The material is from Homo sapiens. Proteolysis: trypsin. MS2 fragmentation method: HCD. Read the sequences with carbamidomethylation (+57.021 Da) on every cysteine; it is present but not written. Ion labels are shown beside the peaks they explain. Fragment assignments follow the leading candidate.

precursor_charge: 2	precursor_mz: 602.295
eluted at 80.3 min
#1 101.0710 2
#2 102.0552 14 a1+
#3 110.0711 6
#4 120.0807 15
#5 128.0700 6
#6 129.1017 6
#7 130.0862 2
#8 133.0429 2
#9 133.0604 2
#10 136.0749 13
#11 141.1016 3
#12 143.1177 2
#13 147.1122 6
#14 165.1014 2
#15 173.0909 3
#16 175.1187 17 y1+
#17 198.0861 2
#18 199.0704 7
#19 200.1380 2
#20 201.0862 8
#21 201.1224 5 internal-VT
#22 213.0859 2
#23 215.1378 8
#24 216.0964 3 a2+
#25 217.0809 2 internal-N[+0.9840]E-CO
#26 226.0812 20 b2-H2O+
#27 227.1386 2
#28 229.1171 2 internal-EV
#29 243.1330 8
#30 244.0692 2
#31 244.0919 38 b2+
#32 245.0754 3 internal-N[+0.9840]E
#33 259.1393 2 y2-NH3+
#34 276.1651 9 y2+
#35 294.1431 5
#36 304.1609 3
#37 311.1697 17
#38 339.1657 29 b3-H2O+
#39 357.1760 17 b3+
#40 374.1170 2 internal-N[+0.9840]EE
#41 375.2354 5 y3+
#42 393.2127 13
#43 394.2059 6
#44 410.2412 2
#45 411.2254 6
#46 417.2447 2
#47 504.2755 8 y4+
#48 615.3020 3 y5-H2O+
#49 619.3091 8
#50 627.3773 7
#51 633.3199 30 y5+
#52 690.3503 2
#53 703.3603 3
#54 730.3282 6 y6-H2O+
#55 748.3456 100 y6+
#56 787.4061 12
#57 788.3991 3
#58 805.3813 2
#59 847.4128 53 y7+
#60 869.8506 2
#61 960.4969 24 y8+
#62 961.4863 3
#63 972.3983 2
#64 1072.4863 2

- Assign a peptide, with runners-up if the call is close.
  ENLVN[+0.9840]EEVTR - 99%

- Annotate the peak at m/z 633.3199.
  For m/z 633.3199, the assignment is y5+: the last 5 residues (EEVTR), charge 1+.